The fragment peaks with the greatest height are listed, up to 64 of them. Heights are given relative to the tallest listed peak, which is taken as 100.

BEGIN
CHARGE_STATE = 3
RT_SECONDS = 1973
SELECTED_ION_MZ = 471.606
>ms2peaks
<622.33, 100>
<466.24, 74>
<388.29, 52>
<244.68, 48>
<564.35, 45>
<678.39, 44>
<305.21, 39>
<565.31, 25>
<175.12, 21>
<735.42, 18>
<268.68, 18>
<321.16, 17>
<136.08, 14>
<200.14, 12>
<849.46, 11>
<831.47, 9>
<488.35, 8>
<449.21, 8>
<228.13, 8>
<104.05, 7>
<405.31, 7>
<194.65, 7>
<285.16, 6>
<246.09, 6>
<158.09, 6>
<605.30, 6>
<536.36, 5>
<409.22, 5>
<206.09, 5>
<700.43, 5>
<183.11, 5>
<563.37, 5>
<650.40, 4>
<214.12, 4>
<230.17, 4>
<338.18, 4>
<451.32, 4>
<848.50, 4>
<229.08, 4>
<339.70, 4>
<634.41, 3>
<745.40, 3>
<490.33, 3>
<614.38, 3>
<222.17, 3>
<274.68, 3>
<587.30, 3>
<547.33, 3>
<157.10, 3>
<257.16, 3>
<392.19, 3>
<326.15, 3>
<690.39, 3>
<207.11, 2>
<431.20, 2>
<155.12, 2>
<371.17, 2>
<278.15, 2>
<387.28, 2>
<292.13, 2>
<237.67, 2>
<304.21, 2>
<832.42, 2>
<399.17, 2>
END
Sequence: K(tmtpro)MNLGVGAYR, more likely than not, 80% / (tmtpro)-KMNLGVGAYR, less likely, 20%
Protein match: Aspartate aminotransferase, mitochondrial (Got2, P05202)
Observed mass: 1411.796 Da
Annotated peaks (first sequence):
175.12 → y1
338.18 → y2
409.22 → y3
466.24 → y4
565.31 → y5
622.33 → y6
735.42 → y7
849.46 → y8
564.35 → b2
678.39 → b3
339.70 → b3^2
848.50 → b5
158.09 → y1-17
321.16 → y2-17
392.19 → y3-17
449.21 → y4-17
605.30 → y6-17
547.33 → b2-17
831.47 → b5-17
405.31 → a1
536.36 → a2
650.40 → a3
157.10 → internal-GV
200.14 → internal-NL-28
214.12 → internal-GVG
228.13 → internal-NL
246.09 → internal-MN
285.16 → internal-NLG
292.13 → internal-GAY
104.05 → imm. M
136.08 → imm. Y
305.21 → whole tag

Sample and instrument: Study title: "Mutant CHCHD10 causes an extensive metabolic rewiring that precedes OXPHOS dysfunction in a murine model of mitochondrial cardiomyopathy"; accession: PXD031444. Derived from Mus musculus. Experimental condition: material: heart. The digestion used trypsin. Instrument = Orbitrap Fusion Lumos; fragmentation = HCD.